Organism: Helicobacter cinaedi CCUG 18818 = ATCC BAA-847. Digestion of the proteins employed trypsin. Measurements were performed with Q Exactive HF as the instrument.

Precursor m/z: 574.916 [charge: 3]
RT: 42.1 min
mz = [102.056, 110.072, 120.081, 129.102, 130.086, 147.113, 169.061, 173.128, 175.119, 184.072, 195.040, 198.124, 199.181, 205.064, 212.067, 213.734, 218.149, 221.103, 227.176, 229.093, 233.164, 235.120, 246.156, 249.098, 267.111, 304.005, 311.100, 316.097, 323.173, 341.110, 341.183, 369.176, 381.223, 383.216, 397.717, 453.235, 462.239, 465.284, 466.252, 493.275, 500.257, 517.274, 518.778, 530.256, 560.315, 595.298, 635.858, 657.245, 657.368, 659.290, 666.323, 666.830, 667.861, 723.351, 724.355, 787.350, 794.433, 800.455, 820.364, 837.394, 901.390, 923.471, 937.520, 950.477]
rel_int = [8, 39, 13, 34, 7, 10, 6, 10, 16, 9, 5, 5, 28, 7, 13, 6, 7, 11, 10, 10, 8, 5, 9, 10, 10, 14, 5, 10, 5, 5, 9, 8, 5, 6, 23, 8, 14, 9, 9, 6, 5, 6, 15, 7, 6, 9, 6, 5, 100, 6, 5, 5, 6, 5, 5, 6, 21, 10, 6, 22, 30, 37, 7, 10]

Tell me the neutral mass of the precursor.
That works out to 1721.726 Da: (m/z − 1.00728) × 3.

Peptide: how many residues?
It contains 14 residues.

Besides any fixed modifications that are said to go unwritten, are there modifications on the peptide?
Yes, the peptide has oxidation on M5 and oxidation on M11.

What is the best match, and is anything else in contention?
NNEGM[+15.9949]FINQEM[+15.9949]HAR
Reliability: secure, 99%

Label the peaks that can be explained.
175.119 (y1) | 246.156 (y2) | 383.216 (y3) | 530.256 (y4) | 659.290 (y5) | 787.350 (y6) | 901.390 (y7) | 229.093 (b2) | 466.252 (y4-CH4SO) | 595.298 (y5-CH4SO) | 723.351 (y6-CH4SO) | 837.394 (y7-CH4SO) | 950.477 (y8-CH4SO) | 212.067 (b2-NH3) | 341.110 (b3-NH3) | 102.056 (imm(E)) | 110.072 (imm(H)) | 120.081 (imm(F))

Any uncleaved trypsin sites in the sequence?
Zero.

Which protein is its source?
PPIC-type PPIASE domain protein (HCCG_01073, A0ABN0BAC2), residues 145 to 158; it is shared, with other genes numbering 1.

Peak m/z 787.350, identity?
The ion at m/z 787.350 is y6, corresponding to the last 6 residues (QEMHAR), charge 1+.